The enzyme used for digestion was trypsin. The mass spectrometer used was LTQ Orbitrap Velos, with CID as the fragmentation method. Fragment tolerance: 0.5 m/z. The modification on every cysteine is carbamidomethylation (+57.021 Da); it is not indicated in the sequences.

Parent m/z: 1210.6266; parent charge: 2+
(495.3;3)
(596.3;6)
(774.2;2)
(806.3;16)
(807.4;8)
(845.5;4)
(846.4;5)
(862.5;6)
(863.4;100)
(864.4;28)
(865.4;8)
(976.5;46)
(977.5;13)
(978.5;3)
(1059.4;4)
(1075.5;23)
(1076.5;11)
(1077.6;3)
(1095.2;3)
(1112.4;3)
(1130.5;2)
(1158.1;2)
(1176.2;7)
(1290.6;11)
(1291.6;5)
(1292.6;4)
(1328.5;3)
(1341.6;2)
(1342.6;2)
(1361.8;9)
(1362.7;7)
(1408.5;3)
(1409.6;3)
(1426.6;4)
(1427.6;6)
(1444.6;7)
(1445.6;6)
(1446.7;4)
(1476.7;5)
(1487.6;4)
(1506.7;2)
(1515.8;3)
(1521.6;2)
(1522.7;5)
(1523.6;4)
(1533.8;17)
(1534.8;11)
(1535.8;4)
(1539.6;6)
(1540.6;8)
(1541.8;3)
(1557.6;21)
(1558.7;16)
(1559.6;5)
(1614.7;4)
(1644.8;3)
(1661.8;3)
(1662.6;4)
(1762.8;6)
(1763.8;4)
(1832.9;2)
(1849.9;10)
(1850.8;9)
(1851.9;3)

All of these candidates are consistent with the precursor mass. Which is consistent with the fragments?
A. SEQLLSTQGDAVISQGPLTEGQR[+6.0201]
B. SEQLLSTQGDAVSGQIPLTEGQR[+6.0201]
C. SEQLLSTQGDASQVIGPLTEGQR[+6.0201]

C

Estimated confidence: 99%
Annotation:
  495.3 y4+
  596.3 y5+
  806.3 y7+
  807.4 y7+ iso1
  845.5 y8-H2O+
  846.4 y8-NH3+
  863.4 y8+
  864.4 y8+ iso1
  976.5 y9+
  977.5 y9+ iso1
  1059.4 b10+
  1075.5 y10+
  1076.5 y10+ iso1
  1112.4 b11-H2O+
  1130.5 b11+
  1290.6 y12+
  1291.6 y12+ iso1
  1328.5 b13-NH3+
  1361.8 y13+
  1362.7 y13+ iso1
  1426.6 b14-H2O+
  1427.6 b14-NH3+
  1444.6 b14+
  1445.6 b14+ iso1
  1476.7 y14+
  1515.8 y15-H2O+
  1533.8 y15+
  1534.8 y15+ iso1
  1540.6 b15-NH3+
  1541.8 b15-NH3+ iso1
  1557.6 b15+
  1558.7 b15+ iso1
  1614.7 b16+
  1644.8 y16-NH3+
  1661.8 y16+
  1662.6 y16+ iso1
  1762.8 y17+
  1763.8 y17+ iso1
  1832.9 y18-NH3+
  1849.9 y18+
  1850.8 y18+ iso1